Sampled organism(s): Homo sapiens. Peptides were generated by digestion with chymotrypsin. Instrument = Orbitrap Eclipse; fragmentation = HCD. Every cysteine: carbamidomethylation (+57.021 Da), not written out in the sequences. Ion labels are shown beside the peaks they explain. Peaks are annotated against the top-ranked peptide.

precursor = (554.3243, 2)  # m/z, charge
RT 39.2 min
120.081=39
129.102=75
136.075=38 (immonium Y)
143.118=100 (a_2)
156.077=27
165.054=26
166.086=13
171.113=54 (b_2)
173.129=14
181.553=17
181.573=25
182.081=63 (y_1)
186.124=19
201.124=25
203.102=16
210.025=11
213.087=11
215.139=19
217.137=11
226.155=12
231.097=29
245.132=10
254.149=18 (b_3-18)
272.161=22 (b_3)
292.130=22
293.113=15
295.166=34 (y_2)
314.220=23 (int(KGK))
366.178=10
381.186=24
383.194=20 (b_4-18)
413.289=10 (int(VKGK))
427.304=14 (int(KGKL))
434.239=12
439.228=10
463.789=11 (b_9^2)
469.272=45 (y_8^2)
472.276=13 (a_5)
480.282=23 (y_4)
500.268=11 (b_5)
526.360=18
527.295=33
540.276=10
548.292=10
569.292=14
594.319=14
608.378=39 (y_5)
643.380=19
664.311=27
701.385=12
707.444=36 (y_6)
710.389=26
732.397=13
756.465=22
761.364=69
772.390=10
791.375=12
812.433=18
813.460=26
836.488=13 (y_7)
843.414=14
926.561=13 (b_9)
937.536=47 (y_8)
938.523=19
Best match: GLTEVKGKLY
Match probability: 0.99
Chemical formula: C51H86N12O15; Monoisotopic mass: 1106.6336 Da; Precursor mass error: +0.4 ppm; Share of listed intensity explained: 42%; Backbone bonds with an ion: 7 of 9; Protein match: Kelch-like protein 11 (KLHL11, Q9NVR0); Species: Homo sapiens